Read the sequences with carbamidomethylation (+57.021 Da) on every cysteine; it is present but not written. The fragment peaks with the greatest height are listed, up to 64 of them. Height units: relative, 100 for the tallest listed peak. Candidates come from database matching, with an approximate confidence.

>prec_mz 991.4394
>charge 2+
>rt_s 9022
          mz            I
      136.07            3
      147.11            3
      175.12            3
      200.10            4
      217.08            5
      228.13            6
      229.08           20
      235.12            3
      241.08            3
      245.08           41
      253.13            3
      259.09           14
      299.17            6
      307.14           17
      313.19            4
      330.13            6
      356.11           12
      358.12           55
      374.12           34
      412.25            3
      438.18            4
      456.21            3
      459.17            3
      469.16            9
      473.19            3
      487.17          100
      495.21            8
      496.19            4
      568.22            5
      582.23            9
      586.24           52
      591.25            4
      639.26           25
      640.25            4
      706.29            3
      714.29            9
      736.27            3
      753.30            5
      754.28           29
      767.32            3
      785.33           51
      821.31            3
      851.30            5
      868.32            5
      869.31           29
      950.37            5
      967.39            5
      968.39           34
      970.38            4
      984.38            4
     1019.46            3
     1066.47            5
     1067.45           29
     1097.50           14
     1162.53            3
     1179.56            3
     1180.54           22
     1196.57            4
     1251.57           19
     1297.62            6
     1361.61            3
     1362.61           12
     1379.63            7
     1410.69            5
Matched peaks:
147.11 y1
307.14 y2
438.18 y3
495.21 y4
582.23 y5
639.26 y6
753.30 y7
868.32 y8
736.27 y7-NH3
851.30 y8-NH3
Match: MGDEDVAALVIDNGSGMCK, 90%
Modifications: only the fixed ones; Calculated mass: 1980.8591 Da; Matched intensity: 10%; Bonds covered: 8 of 18; From protein: Putative actin (G4VLW1); Residues: 1-19; Measured neutral mass: 1980.864 Da; Residues whose order the peaks leave open: M1-I11

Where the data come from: The sample originates from Schistosoma mansoni. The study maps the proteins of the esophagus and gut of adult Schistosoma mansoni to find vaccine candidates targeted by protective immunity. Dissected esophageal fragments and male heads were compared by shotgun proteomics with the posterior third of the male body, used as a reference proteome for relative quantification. Experimental condition: material: male posterior third (back end); time: adult, 45 days after mouse infection; sex: male. Digestion was done with trypsin.